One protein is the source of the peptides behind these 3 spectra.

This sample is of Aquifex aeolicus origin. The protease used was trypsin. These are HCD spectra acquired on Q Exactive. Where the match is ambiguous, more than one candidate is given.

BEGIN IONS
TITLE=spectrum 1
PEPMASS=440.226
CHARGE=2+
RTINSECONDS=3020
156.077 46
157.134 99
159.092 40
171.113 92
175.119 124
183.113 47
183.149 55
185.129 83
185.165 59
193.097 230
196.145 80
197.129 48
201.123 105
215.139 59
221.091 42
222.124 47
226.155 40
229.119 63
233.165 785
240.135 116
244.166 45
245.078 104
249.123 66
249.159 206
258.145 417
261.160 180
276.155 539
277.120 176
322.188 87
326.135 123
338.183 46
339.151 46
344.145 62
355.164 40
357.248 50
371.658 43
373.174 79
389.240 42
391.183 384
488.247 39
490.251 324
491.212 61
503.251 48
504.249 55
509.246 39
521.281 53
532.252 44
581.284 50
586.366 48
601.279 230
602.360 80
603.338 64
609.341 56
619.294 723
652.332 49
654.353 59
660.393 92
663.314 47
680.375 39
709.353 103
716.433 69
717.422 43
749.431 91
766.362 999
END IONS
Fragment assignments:
  766.362 y6
  233.165 a2
  619.294 y5
  276.155 y2
  258.145 y2-H2O
  391.183 y3
  490.251 y4
  601.279 y5-H2O
  261.160 b2
  277.120 internal FE
  326.135 internal EVD-H2O
  201.123 internal EV-CO
  245.078 internal DE
  373.174 y3-H2O
  249.123 internal FE-CO
  229.119 internal EV
  344.145 internal EVD
  491.212 internal FEVD
Top candidate: IFEVDEK, probability 0.99

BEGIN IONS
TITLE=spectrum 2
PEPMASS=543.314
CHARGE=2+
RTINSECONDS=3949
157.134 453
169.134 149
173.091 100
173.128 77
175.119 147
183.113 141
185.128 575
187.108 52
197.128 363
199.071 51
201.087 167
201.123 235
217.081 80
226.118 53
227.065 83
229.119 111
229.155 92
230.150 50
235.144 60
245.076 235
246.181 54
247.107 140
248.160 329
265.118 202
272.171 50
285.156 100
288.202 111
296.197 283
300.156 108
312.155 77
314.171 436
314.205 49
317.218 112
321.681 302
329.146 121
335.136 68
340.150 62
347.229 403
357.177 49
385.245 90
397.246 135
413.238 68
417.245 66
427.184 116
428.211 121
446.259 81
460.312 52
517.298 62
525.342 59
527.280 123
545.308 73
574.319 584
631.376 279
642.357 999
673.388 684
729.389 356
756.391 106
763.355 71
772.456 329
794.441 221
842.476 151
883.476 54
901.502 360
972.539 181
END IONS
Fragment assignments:
  673.388 y7
  574.319 y6
  185.128 b2
  157.134 a2
  314.171 b3
  901.502 y9
  772.456 y8
  972.539 y10
  329.146 internal GAEA
  317.218 y3
  300.156 internal AEV
  229.155 y2-NH3
  385.245 a4
  446.259 y4
  413.238 b4
  517.298 y5
  246.181 y2
  357.177 internal VGAE
Top candidate: LAEVVGAEAVK, probability 0.99
Looks chimeric with: EYYGNIVTK, charge 2, m/z 543.78; its peaks: y2 248.160, y3 347.229, y4 460.312, y6 631.376, y7 794.441

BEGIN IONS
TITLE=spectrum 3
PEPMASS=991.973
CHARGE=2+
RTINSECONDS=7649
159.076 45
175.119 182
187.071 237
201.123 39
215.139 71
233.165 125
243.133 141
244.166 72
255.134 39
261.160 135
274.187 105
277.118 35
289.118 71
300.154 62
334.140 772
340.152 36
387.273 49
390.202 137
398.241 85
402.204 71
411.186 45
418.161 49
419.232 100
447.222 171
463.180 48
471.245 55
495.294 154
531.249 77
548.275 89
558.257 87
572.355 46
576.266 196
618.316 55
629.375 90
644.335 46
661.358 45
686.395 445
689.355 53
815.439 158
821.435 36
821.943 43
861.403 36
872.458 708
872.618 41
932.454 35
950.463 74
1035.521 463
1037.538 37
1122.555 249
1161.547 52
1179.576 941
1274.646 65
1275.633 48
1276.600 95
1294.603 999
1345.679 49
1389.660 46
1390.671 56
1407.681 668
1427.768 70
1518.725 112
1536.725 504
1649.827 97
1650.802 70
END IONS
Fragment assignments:
  1294.603 y13
  1179.576 y12
  334.140 b3
  872.458 y9
  1407.681 y14
  1536.725 y15
  1035.521 y10
  686.395 y7
  1122.555 y11
  187.071 b2
  576.266 b5
  175.119 y1
  447.222 b4
  815.439 y8
  243.133 internal LE
  390.202 internal EFL
  261.160 internal FL
  233.165 internal FL-CO
  1518.725 y15-H2O
  274.187 y2
  419.232 a4
  1649.827 y16
  1276.600 y13-H2O
  629.375 y6
  548.275 a5
  558.257 b5-H2O
  398.241 internal GQIV
  215.139 internal LE-CO
  1390.671 y14-NH3
  471.245 internal LELD
  689.355 b6
  387.273 y3
  572.355 y5
  661.358 a6
  159.076 a2
  861.403 b8
  277.118 internal EF
Top candidate: GEFLELDGSYGEGGGQIVR, probability 0.99

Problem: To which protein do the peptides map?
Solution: RNA 3'-terminal phosphate cyclase (rtcA, O66884).

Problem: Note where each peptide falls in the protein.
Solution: GEFLELDGSYGEGGGQIVR (2-20), LAEVVGAEAVK (280-290), IFEVDEK (344-350).

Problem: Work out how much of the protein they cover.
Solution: 37/360 residues (10%).